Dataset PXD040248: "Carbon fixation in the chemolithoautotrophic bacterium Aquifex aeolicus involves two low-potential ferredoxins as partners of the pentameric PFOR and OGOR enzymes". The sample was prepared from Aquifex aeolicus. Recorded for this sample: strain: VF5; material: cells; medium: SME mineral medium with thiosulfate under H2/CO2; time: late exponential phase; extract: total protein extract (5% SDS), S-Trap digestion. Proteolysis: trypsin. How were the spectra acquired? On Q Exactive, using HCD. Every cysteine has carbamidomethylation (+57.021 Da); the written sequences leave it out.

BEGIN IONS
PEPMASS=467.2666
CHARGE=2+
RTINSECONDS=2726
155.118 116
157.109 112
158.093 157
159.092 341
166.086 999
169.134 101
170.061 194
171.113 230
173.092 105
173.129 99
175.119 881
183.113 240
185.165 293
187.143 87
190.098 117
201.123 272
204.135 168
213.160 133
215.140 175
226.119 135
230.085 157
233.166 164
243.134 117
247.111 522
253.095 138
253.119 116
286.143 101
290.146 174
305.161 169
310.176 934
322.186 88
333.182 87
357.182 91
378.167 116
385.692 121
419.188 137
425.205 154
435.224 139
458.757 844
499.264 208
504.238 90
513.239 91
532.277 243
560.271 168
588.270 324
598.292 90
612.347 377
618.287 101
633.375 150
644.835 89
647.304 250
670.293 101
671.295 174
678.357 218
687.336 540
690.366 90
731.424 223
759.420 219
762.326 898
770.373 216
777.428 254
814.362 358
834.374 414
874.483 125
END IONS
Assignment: RVENLFR
Estimated probability: 99%
Modifications: none
Elemental formula: C41H68N14O11
Intensity explained: 24%
Bond coverage: 5 of 6
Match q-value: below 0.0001
Taxon: Aquifex aeolicus
Measured neutral mass: 932.519 Da
Order taken from the database: E3-N4
Fragment assignments: {"y1-H2O": 157.109, "y1-NH3": 158.093, "y1": 175.119, "y2-NH3": 305.161, "y2": 322.186, "parent-NH3++": 458.757, "b4": 499.264, "b5": 612.347, "y5": 678.357, "a6": 731.424, "b6": 759.420, "y6": 777.428}
Apparently also in the isolation window: VM[Oxidation]VYDYK [z=2] - b2 247.111, y2 310.176, y3 425.205, y4 588.270, y5 687.336, y6 834.374